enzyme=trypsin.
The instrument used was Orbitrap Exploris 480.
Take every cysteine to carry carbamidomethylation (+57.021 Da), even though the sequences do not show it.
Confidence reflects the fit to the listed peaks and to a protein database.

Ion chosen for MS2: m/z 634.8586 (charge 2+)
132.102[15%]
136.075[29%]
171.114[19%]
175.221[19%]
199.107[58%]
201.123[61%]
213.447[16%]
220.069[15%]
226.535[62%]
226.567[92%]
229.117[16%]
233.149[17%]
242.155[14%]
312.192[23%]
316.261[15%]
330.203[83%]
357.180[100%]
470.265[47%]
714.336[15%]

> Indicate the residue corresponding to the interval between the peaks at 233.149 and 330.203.
A gap of 97.054 fits proline (P), residue mass 97.053.

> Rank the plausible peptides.
- DIQIIENIPTL: secure

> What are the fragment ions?
132.102,y1
171.114,internal PT-CO
199.107,internal PT
201.123,a2
229.117,b2
233.149,y2
312.192,y3-H2O
330.203,y3
357.180,b3
470.265,b4

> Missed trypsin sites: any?
Missed sites: 0.

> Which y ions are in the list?
y1, y2 and y3.

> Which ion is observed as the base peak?
That peak, m/z 357.180, is b3: the first 3 residues (DIQ), charge 1+.